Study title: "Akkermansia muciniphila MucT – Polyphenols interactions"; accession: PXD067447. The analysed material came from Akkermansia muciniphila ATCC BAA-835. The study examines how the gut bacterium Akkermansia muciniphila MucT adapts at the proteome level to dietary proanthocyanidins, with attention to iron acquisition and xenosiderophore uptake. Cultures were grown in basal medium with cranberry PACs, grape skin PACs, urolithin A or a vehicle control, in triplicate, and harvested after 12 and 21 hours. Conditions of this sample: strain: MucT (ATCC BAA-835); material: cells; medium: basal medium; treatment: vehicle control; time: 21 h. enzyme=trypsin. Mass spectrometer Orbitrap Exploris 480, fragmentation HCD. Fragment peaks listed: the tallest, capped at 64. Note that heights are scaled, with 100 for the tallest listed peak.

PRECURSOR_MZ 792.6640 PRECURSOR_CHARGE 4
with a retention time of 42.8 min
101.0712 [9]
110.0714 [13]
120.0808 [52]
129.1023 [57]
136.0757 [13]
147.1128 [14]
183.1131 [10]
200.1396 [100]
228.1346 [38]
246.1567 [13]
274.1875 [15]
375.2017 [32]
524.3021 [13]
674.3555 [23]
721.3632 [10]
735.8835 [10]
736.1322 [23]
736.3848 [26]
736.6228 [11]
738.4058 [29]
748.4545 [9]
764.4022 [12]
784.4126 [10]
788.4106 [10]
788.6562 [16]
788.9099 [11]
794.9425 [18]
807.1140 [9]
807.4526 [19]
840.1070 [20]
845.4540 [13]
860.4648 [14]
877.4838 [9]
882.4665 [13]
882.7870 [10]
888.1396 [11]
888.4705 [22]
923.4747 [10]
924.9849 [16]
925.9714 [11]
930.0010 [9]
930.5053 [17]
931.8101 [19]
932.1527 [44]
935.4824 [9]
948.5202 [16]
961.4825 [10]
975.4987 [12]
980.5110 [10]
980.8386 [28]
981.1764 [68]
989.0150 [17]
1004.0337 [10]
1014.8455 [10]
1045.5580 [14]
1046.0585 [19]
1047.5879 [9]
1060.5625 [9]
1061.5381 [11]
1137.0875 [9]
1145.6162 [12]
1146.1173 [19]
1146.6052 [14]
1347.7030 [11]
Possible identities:
#1 NLFMEDKSIIQEMIKGQDVAEVRQFAK (prob. 99%)
Molecular formula: C139H227N37O43S2 | Theoretical neutral mass: 3166.6155 Da | Matched intensity: 73% | Cleavages seen: 17 of 26 | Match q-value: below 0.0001 | From protein: GreA/GreB family elongation factor (Amuc_0531, B2UNZ9) | Protein positions: 388-414 | Protein's organism: Akkermansia muciniphila | Observed mass: 3166.627 Da
Fragment ions: 147.1128 -> y1, 183.1131 -> y3^2+, 748.4545 -> y6, 877.4838 -> y7, 948.5202 -> y8, 1047.5879 -> y9, 524.3021 -> y9^2+, 1347.7030 -> y12, 674.3555 -> y12^2+, 738.4058 -> y13^2+, 794.9425 -> y14^2+, 860.4648 -> y15^2+, 924.9849 -> y16^2+, 989.0150 -> y17^2+, 1045.5580 -> y18^2+, 1145.6162 -> y20^2+, 888.1396 -> y23^3+, 931.8101 -> y24^3+, 980.8386 -> y25^3+, 735.8835 -> y25^4+, 228.1346 -> b2, 375.2017 -> b3, 129.1023 -> y1-H2O, 980.5110 -> y17-NH3^2+, 200.1396 -> a2, 788.4106 -> precursor-NH3^4+, 101.0712 -> Q immonium, 120.0808 -> F immonium, 736.1322 -> y25^4+ M+1, 736.3848 -> y25^4+ M+2, 788.6562 -> precursor-NH3^4+ M+1, 788.9099 -> precursor-NH3^4+ M+2, 888.4705 -> y23^3+ M+1, 932.1527 -> y24^3+ M+1, 981.1764 -> y25^3+ M+1, 1046.0585 -> y18^2+ M+1, 1146.1173 -> y20^2+ M+1